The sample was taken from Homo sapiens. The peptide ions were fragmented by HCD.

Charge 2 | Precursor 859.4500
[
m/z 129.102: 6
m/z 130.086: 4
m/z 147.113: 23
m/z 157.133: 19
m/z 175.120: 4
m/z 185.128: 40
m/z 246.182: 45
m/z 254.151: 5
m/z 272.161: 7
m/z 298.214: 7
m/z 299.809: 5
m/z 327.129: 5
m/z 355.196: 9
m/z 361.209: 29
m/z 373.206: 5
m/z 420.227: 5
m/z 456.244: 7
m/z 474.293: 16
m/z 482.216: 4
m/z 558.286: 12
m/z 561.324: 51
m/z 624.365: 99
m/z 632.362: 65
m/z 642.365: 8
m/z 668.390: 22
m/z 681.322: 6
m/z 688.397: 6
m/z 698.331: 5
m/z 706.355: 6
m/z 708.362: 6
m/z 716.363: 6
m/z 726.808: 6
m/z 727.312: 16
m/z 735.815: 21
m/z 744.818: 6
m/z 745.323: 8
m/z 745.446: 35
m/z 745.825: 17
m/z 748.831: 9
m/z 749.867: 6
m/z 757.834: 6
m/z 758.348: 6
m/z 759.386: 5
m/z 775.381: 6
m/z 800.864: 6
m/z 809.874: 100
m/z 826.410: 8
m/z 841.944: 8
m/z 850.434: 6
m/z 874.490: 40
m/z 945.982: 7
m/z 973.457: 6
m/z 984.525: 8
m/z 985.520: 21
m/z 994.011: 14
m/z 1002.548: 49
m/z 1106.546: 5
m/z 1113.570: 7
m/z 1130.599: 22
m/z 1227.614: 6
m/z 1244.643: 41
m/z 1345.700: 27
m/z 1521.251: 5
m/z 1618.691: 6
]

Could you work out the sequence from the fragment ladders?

The precursor sits at m/z 859.4500 with charge 2+, so the neutral mass is 1716.885 Da.

For the y series, read from the C-terminus and start from water plus a proton (19.018):
y1 147.113: +128.095 = K
y2 246.182: +99.069 = V
y3 361.209: +115.027 = D
y4 474.293: +113.084 = L/I
y5 561.324: +87.031 = S
y6 632.362: +71.038 = A
y7 745.446: +113.084 = L/I
y8 874.490: +129.044 = E
y9 1002.548: +128.058 = Q
y10 1130.599: +128.051 = Q
y11 1244.643: +114.044 = N
y12 1345.700: +101.057 = T
Final y -> MH+: 372.19 = a gap, left open

Beginning at a proton (1.007), read the b ions from the N-terminus:
b2 185.128: +184.121 = perhaps A + L/I (order unknown)
b3 272.161: +87.033 = S
b4 373.206: +101.045 = T
b? 716.363: +343.157 = a gap, left open
b? 973.457: +257.094 = perhaps C(+57.02) + P, or E + Q (order unknown)

Partial sequence: [184.121]STTNQQELASLDVK. L is written for L/I.

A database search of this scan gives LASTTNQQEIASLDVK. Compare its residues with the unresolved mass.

184.121: LA, 184.121 by calculation
The peptide's calculated mass is 1716.889 Da.

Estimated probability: 0.99
Peak assignments: y1-H2O+ = 129.102; y1-NH3+ = 130.086; y1+ = 147.113; a2+ = 157.133; b2+ = 185.128; y2+ = 246.182; b3-H2O+ = 254.151; b3+ = 272.161; b4-H2O+ = 355.196; y3+ = 361.209; b4+ = 373.206; b5-H2O+ = 456.244; y4+ = 474.293; y5+ = 561.324; y6+ = 632.362; b7+ = 716.363; y7+ = 745.446; b8-H2O+ = 826.410; y8+ = 874.490; b9+ = 973.457; y9-NH3+ = 985.520; y9+ = 1002.548; y10-NH3+ = 1113.570; y10+ = 1130.599; y11-NH3+ = 1227.614; y11+ = 1244.643; y12+ = 1345.700